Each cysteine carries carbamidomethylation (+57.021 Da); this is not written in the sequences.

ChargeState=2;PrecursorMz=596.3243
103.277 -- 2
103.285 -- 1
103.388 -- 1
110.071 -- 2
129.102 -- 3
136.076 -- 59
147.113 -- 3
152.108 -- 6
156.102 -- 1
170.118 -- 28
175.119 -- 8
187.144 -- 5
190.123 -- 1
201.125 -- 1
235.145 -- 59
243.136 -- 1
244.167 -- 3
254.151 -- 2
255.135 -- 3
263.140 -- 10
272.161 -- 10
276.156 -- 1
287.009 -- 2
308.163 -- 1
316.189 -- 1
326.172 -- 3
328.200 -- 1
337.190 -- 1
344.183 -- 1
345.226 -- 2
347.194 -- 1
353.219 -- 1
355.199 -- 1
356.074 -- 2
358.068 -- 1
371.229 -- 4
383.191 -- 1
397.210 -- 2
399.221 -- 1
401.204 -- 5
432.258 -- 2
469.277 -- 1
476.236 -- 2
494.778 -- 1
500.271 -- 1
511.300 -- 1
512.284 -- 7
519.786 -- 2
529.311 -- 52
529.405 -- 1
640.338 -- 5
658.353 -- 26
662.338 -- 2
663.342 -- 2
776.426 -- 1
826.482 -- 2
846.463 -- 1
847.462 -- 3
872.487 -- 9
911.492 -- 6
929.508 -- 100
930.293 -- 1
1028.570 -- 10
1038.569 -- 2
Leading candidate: YVGK[hydroxyisobutyryl]EPSGLR
Certainty: 90%
PTMs: hydroxyisobutyrylation on K4
Theoretical neutral mass: 1190.6295 Da
Share of listed intensity explained: 80%
Cleavages seen: 8 of 9
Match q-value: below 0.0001
Measured neutral mass: 1190.634 Da
Stretches of unproven order: G8-L9
What each peak is: {"y1": 175.119, "y3": 345.226, "y4": 432.258, "y5": 529.311, "y6": 658.353, "y7": 872.487, "y8": 929.508, "y9": 1028.570, "b2": 263.140, "b5": 663.342, "y3-NH3": 328.200, "y5-H2O": 511.300, "y5-NH3": 512.284, "y6-H2O": 640.338, "y8-H2O": 911.492, "a2": 235.145, "internal-GK[hydroxyisobutyryl]-CO": 244.167, "internal-GK[hydroxyisobutyryl]": 272.161, "internal-K[hydroxyisobutyryl]E-CO": 316.189, "internal-K[hydroxyisobutyryl]E-H2O": 326.172, "internal-K[hydroxyisobutyryl]E": 344.183, "internal-PSGL": 355.199, "internal-VGK[hydroxyisobutyryl]": 371.229, "internal-GK[hydroxyisobutyryl]E-H2O": 383.191, "internal-GK[hydroxyisobutyryl]E": 401.204, "internal-VGK[hydroxyisobutyryl]E": 500.271, "immonium Y": 136.076}

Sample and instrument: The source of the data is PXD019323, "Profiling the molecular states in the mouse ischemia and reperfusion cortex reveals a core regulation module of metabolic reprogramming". Biological source: Mus musculus. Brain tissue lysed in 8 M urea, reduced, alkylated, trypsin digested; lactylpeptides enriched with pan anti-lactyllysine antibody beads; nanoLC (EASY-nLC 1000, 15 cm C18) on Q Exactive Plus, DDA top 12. Proteolysis was carried out with trypsin. Note that the data were acquired on Q Exactive Plus with HCD fragmentation.